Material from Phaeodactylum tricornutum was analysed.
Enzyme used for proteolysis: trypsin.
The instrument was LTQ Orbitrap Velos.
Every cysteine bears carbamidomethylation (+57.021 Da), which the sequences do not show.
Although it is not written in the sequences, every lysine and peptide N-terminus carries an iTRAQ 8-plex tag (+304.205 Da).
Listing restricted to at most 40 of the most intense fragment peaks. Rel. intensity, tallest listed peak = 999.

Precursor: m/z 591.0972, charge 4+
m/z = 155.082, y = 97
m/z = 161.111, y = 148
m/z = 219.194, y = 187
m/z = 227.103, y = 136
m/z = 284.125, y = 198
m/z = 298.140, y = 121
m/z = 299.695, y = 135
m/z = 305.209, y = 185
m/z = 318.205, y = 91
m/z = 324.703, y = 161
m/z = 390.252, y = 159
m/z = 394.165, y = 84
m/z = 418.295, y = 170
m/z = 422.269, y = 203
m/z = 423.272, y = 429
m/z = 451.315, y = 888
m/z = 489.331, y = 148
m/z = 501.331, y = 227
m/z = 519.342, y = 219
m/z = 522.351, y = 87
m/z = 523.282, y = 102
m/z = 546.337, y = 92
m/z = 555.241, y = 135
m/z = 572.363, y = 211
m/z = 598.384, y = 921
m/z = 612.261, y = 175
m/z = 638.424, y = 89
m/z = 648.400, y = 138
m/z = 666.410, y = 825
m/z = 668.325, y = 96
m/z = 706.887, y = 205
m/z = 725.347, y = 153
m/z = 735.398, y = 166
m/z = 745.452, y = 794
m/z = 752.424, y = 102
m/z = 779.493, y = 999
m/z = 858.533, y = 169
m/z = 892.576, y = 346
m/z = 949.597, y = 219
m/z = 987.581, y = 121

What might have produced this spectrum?
LTFLIGPEAQEIFFK
Chance of being right: 99%

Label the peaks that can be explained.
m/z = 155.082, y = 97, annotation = int(GP)
m/z = 161.111, y = 148, annotation = ?
m/z = 219.194, y = 187, annotation = ?
m/z = 227.103, y = 136, annotation = int(PE)
m/z = 284.125, y = 198, annotation = int(GPE)
m/z = 298.140, y = 121, annotation = int(PEA)
m/z = 299.695, y = 135, annotation = y2++
m/z = 305.209, y = 185, annotation = cleaved tag
m/z = 318.205, y = 91, annotation = ?
m/z = 324.703, y = 161, annotation = ?
m/z = 390.252, y = 159, annotation = ?
m/z = 394.165, y = 84, annotation = ?
m/z = 418.295, y = 170, annotation = b1
m/z = 422.269, y = 203, annotation = ?
m/z = 423.272, y = 429, annotation = ?
m/z = 451.315, y = 888, annotation = y1
m/z = 489.331, y = 148, annotation = ?
m/z = 501.331, y = 227, annotation = b2-H2O
m/z = 519.342, y = 219, annotation = b2
m/z = 522.351, y = 87, annotation = ?
m/z = 523.282, y = 102, annotation = ?
m/z = 546.337, y = 92, annotation = ?
m/z = 555.241, y = 135, annotation = int(PEAQE)
m/z = 572.363, y = 211, annotation = ?
m/z = 598.384, y = 921, annotation = y2
m/z = 612.261, y = 175, annotation = ?
m/z = 638.424, y = 89, annotation = ?
m/z = 648.400, y = 138, annotation = b3-H2O
m/z = 666.410, y = 825, annotation = b3
m/z = 668.325, y = 96, annotation = int(PEAQEI)
m/z = 706.887, y = 205, annotation = y9++
m/z = 725.347, y = 153, annotation = ?
m/z = 735.398, y = 166, annotation = y10++
m/z = 745.452, y = 794, annotation = y3
m/z = 752.424, y = 102, annotation = ?
m/z = 779.493, y = 999, annotation = b4
m/z = 858.533, y = 169, annotation = y4
m/z = 892.576, y = 346, annotation = b5
m/z = 949.597, y = 219, annotation = b6
m/z = 987.581, y = 121, annotation = y5

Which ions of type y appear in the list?
y1, y2, y3, y4, y5, y9 and y10.